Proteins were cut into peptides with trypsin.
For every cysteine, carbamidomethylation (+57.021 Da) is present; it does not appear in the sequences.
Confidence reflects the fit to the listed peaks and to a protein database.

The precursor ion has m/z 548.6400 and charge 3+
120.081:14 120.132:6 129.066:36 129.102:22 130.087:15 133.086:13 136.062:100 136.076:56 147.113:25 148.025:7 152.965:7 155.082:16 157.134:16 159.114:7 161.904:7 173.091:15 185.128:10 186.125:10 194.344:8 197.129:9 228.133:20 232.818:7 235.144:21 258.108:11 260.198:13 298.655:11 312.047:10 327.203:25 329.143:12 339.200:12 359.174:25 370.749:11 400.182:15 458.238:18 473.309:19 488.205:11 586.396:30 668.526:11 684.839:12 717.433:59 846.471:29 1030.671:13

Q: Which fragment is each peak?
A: 147.113 (y(1) +K); 260.198 (y(2) +L); 473.309 (y(4) +NV); 586.396 (y(5) +I); 717.433 (y(6) +M); 846.471 (y(7) +E); 129.066 (b(2) +GA); 258.108 (b(3) +E); 329.143 (b(4) +A); 400.182 (b(5) +A); 129.102 (y(1)-H2O); 130.087 (y(1)-NH3); 327.203 (int INV); 359.174 (int MIN)

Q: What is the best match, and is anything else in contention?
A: GAEAALTALEMINVLK (very strong, 99%)

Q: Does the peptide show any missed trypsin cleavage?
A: None present.

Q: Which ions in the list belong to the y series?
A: y1, y2, y4, y5, y6 and y7.

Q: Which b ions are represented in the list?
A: b2, b3, b4 and b5.

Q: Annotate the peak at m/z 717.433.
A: Identity of m/z 717.433: y(6) - the last 6 residues (MINVLK), charge 1+.